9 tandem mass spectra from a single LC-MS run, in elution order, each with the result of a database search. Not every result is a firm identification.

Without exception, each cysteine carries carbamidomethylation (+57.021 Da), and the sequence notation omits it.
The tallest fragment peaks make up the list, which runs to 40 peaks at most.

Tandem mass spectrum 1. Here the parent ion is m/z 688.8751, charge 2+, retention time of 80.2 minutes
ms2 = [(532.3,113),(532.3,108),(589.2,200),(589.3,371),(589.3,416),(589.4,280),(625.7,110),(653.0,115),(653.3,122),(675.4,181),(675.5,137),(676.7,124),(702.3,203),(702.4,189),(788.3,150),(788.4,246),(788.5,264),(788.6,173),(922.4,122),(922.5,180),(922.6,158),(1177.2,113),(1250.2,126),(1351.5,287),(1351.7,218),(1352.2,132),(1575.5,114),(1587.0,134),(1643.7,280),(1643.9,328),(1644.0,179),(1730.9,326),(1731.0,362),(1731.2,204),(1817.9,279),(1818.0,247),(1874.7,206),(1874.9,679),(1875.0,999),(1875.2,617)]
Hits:
1. SDFIVILGPSGSGK	0.60
Peaks accounted for:
mz,ion
532.3,y6
589.3,y7
675.4,b6
702.3,y8
788.5,b7

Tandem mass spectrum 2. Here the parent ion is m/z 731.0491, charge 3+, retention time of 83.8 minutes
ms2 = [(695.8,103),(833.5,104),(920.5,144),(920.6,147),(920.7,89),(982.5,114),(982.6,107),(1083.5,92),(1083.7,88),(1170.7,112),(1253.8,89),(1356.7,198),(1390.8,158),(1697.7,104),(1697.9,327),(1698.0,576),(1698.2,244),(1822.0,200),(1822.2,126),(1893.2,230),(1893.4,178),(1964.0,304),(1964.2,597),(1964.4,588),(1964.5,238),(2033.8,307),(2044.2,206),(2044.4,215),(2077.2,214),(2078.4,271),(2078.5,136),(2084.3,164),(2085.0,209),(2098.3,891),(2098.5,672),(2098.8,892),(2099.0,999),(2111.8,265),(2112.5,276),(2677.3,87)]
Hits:
1. INAAVRPEGLSYSTFMHGLK	0.90
Peaks accounted for:
mz,ion
833.5,y7
920.6,y8
982.5,y18++
1083.5,y9
1170.7,y10
1253.8,b12-H2O
1822.0,y16
1893.2,y17
1964.2,y18

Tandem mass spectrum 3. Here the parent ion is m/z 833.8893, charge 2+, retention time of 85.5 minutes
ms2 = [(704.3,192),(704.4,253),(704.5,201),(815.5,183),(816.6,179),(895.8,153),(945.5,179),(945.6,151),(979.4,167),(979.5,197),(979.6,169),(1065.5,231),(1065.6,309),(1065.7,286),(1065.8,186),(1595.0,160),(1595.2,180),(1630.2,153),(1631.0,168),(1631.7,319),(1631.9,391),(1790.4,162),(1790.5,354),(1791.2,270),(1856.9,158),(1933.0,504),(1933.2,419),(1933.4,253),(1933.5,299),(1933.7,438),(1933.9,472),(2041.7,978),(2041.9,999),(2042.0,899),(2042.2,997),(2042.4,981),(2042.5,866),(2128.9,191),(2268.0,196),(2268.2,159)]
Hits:
1. M[Oxidation]LQEAVDALFDNER	0.60
Peaks accounted for:
mz,ion
979.5,y8

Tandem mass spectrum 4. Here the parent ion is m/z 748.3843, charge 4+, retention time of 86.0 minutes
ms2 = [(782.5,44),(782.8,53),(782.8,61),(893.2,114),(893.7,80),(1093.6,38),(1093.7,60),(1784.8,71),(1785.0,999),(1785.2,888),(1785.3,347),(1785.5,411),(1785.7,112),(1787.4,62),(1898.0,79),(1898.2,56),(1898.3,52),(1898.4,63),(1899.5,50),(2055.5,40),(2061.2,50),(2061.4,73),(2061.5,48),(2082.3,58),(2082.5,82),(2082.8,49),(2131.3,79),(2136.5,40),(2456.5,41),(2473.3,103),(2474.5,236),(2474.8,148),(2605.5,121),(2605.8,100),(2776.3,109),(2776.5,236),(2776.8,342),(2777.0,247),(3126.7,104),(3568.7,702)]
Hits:
1. LTNGMEVNAYIPGEGHNLQEHSVVLIR	0.90
Peaks accounted for:
mz,ion
782.8,y21+++
893.2,y16++
1093.7,b10
1785.0,y16
1898.0,y17
2061.4,y18
2456.5,y22-H2O
2473.3,b23-H2O
2474.5,y22
2605.5,y23
2776.8,y25

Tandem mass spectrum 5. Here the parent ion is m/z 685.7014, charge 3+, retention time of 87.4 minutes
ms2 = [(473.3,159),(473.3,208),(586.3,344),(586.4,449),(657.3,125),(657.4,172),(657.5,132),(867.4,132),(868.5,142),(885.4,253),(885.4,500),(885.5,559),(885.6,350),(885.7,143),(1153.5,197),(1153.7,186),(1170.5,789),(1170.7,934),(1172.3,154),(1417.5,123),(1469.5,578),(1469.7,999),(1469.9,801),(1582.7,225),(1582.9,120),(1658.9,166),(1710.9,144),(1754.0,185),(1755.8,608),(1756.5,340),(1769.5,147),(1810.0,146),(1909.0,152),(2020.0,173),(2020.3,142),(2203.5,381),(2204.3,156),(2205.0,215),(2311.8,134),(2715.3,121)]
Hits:
1. IGILTSGGDAPGMNNAIAGVVK	0.90
Peaks accounted for:
mz,ion
473.3,y5
586.4,y6
657.4,y7
867.4,b10-H2O or y9-H2O
868.5,y9-NH3
885.5,y9
1153.5,y12-NH3
1170.5,b13 or y12
1469.7,b16
1582.7,b17
1658.9,y18
1710.9,b19
1810.0,b20
1909.0,b21

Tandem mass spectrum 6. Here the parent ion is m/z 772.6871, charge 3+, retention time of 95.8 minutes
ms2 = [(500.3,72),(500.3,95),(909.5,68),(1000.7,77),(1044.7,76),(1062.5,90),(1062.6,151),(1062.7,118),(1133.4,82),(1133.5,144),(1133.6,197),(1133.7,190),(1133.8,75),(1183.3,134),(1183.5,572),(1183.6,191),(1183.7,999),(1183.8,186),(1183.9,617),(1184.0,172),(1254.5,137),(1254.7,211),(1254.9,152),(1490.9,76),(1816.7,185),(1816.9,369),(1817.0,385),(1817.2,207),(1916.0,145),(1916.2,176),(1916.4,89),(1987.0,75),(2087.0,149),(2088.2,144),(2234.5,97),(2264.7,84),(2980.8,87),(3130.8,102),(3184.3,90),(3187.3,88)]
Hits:
1. DITAVGDEGGFAPNFEWAYEK	0.90
Peaks accounted for:
mz,ion
500.3,b5
1062.6,b11
1133.6,b12
1183.7,y9
1254.7,y10
1817.0,y16
1916.2,y17
1987.0,y18

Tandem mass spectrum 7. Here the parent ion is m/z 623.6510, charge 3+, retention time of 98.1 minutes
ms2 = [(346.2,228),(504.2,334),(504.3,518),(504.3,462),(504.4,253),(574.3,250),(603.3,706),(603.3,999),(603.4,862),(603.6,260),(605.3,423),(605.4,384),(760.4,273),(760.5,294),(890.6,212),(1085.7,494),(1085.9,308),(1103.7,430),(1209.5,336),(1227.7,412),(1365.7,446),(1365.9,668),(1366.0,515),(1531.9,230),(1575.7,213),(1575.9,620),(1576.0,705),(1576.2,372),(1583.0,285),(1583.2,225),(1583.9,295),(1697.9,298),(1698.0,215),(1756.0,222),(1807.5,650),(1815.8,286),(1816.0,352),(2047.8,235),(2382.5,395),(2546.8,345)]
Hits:
1. FQGIQSVLETYVGNDAK	0.90
Peaks accounted for:
mz,ion
504.3,y5
574.3,b5
603.3,y6
760.5,b7
1103.7,b10
1365.9,b12

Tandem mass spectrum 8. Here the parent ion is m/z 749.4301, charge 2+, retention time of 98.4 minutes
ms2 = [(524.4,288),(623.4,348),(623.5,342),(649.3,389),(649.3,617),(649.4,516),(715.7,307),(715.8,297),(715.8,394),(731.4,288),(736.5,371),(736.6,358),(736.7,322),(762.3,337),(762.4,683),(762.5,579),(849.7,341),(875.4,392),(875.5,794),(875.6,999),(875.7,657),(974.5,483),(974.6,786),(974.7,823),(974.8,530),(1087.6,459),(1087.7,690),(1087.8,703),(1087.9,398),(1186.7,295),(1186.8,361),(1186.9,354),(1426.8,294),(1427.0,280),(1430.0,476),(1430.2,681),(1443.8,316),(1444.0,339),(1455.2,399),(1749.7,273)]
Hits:
1. TPIVLVIINESDGK	0.90
Peaks accounted for:
mz,ion
524.4,b5
623.4,b6
649.3,y6
736.5,b7
762.4,y7
849.7,b8
875.6,y8
974.7,y9
1087.8,y10
1186.8,y11

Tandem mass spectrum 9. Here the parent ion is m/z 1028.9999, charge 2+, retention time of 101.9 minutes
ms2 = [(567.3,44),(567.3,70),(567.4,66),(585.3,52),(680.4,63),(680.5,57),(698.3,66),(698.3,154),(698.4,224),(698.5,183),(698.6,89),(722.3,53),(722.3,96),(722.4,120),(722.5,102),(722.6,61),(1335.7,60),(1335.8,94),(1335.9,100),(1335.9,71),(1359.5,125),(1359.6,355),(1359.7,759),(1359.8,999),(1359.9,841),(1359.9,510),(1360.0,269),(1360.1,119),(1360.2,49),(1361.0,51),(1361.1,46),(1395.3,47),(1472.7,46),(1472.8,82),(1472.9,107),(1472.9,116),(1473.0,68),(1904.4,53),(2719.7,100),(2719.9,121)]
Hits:
1. GDLGLEIPYYDVPYWEK	0.60
Peaks accounted for:
mz,ion
567.3,b6-H2O
585.3,b6
698.4,b7
722.4,y5
1335.9,b12
1359.8,y10
1472.9,y11

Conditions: Species in the dataset: Mycoplasmoides genitalium G37 and Mycoplasma mycoides subsp. capri str. GM12. Experimental condition: strain: JCVI-Syn3A; material: membrane-enriched cell fraction; genotype: synthetic minimal genome; medium: SP4 medium with 3 mg/mL maltose; time: stationary phase; extract: trypsin/Lys-C digest, C18 cleanup. The sample was digested using trypsin. For these measurements the instrument was LTQ Orbitrap Velos Pro. Fragments were measured at unit resolution, so match them within 0.5 m/z.